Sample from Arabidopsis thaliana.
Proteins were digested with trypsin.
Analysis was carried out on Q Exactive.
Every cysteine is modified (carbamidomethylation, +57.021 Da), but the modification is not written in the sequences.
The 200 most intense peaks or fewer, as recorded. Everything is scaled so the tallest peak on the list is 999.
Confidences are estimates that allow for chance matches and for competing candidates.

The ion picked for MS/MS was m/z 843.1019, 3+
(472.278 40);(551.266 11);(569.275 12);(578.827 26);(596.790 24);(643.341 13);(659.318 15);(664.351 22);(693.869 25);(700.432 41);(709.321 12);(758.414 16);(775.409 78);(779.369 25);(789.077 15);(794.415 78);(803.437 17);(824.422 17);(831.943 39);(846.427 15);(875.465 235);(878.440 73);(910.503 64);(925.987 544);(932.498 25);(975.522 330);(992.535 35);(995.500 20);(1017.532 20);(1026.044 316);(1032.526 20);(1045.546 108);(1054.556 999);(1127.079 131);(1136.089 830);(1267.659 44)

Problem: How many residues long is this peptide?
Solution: Length: 23 residues.

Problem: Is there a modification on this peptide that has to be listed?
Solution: No.

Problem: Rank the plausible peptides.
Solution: AGQYGTVTSLYTEANRDLVEAIR, 0.99

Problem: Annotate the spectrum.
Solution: y10 2+ (578.827) | y11 2+ (643.341) | b7-H2O (659.318) | y12 2+ (693.869) | y6 (700.432) | y13 2+ (775.409) | y14 2+ (831.943) | y15 2+ (875.465) | y16 2+ (925.987) | y17 2+ (975.522) | y18-NH3 2+ (1017.532) | y18 2+ (1026.044) | y19-H2O 2+ (1045.546) | y19 2+ (1054.556) | y20-H2O 2+ (1127.079) | y20 2+ (1136.089)